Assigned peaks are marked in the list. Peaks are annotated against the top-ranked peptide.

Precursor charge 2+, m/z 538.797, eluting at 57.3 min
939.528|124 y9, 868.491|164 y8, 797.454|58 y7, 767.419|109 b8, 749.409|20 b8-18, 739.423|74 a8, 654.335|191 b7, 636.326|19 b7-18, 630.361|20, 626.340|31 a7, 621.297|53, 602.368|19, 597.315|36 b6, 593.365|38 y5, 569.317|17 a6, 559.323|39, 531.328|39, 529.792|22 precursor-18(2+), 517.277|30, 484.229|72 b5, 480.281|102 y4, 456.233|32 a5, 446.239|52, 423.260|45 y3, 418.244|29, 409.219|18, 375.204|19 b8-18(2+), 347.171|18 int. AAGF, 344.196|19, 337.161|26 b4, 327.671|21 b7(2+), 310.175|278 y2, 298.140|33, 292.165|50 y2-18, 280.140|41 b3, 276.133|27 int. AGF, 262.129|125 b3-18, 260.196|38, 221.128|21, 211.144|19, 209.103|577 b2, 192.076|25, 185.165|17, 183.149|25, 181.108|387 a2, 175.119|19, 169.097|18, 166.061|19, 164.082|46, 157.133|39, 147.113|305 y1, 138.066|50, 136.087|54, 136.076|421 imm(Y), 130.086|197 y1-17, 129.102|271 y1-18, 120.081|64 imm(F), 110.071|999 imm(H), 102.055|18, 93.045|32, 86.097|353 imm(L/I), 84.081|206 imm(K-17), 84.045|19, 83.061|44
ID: HAAGFLGLYK, 99%
Mods: none
Elemental formula: C52H77N13O12
Monoisotopic mass: 1075.5815 Da
Organism: Segatella baroniae
Stretches of unproven order: none

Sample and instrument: Sampled organism(s): Segatella baroniae B14. Experimental condition: strain: B14; material: cells; medium: M2-B. The enzyme used for digestion was trypsin. Instrument: Q Exactive HF; fragmentation: HCD.